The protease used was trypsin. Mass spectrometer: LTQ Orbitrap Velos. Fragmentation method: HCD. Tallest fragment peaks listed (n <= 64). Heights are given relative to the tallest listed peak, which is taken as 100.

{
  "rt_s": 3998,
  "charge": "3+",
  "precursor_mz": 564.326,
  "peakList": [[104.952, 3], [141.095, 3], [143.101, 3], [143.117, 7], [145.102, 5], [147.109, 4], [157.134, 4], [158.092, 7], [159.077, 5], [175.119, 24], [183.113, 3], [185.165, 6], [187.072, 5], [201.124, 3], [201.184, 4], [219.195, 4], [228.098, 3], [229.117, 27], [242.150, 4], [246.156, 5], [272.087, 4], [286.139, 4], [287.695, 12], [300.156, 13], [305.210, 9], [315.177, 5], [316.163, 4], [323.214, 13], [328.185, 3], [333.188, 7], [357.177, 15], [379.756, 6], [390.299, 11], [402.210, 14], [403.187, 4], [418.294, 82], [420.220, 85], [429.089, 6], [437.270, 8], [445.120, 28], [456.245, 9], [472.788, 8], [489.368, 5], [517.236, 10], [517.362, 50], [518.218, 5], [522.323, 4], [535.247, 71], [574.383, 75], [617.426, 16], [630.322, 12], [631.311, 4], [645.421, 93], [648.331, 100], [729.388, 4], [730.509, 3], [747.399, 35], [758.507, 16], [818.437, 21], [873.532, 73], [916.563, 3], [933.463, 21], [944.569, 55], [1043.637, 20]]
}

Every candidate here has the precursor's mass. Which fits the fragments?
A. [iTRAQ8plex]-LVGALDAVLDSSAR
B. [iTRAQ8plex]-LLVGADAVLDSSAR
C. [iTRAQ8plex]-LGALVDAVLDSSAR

Chosen: A ([iTRAQ8plex]-LVGALDAVLDSSAR). A count of matched b and y ions gives 17 for A, 14 for B and 14 for C.

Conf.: very high
Annotation: 175.119 (y1), 246.156 (y2), 333.188 (y3), 420.220 (y4), 535.247 (y5), 648.331 (y6), 747.399 (y7), 818.437 (y8), 933.463 (y9), 418.294 (b1), 517.362 (b2), 574.383 (b3), 645.421 (b4), 758.507 (b5), 873.532 (b6), 944.569 (b7), 1043.637 (b8), 158.092 (y1-17), 315.177 (y3-18), 316.163 (y3-17), 402.210 (y4-18), 517.236 (y5-18), 518.218 (y5-17), 630.322 (y6-18), 631.311 (y6-17), 729.388 (y7-18), 390.299 (a1), 489.368 (a2), 617.426 (a4), 730.509 (a5), 916.563 (a7), 159.077 (internal SA), 187.072 (internal DA), 201.124 (internal LD-28), 229.117 (internal LD), 242.150 (internal GAL), 286.139 (internal DAV), 300.156 (internal ALD), 328.185 (internal VLD), 357.177 (internal GALD), 403.187 (internal LDSS), 305.210 (intact tag)